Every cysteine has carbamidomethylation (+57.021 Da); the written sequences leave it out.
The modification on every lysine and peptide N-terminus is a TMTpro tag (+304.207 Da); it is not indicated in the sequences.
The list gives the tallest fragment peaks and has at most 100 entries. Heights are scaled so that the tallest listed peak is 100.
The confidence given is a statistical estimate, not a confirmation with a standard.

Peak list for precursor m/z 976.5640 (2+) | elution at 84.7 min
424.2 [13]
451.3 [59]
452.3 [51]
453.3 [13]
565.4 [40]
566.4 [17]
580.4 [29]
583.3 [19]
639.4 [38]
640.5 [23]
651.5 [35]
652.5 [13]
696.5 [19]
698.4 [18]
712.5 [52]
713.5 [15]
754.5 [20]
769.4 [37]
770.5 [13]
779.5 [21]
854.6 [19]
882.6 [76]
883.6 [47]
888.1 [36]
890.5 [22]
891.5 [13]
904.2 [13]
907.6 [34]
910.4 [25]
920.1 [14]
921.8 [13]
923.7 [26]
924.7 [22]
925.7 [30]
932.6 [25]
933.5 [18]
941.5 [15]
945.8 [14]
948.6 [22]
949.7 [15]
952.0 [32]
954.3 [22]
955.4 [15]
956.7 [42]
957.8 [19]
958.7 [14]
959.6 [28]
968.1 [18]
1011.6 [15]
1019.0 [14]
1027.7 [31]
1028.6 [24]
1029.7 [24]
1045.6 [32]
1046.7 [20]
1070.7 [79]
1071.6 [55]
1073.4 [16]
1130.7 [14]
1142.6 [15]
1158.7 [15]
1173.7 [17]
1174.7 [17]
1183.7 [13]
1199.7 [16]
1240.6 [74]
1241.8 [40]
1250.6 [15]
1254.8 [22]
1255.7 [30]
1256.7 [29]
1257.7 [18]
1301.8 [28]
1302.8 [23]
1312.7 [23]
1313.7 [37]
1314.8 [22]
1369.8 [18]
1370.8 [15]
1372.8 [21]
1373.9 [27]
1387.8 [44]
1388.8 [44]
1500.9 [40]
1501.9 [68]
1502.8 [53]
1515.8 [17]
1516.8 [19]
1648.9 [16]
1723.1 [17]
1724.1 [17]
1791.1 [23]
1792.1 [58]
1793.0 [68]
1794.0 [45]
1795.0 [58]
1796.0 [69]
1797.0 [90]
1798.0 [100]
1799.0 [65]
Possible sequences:
- FLFGIYQQAEK, 99%
Calculated monoisotopic mass: 1951.1064 Da; Precursor mass error: +3.6 ppm; Bonds covered: 10 of 10; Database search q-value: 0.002; From protein: Lysosomal acid phosphatase (ACP2, P11117); Protein's organism: Homo sapiens; Measured neutral mass: 1951.113 Da; Residues whose order the peaks leave open: none
Fragment annotation:
  424.2 a1
  451.3 y1
  565.4 b2
  566.4 b2 M+1
  580.4 y2
  651.5 y3
  652.5 y3 M+1
  712.5 b3
  713.5 b3 M+1
  769.4 b4
  770.5 b4 M+1
  779.5 y4
  854.6 a5
  882.6 b5
  883.6 b5 M+1
  890.5 y5-NH3
  891.5 y5-NH3 M+1
  907.6 y5
  1027.7 b6-H2O
  1028.6 b6-H2O M+1
  1045.6 b6
  1046.7 b6 M+1
  1070.7 y6
  1071.6 y6 M+1
  1173.7 b7
  1183.7 y7
  1240.6 y8
  1241.8 y8 M+1
  1301.8 b8
  1302.8 b8 M+1
  1369.8 y9-H2O
  1372.8 b9
  1387.8 y9
  1388.8 y9 M+1
  1500.9 y10
  1501.9 b10
  1502.8 b10 M+1

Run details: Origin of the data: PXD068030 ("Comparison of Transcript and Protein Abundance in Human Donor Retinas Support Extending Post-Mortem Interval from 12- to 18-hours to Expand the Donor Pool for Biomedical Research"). Taxonomy: Homo sapiens. Experimental condition: material: retina (macular punch inferior to fovea); mixed in multiplex: post-mortem interval 12 h and 18 h, 7 donors; fraction: high pH fraction 40% acetonitrile. Proteins were subjected to digestion with trypsin. Instrument: Orbitrap Eclipse (fragmentation by CID). MS2 resolution: low (0.5 m/z tolerance).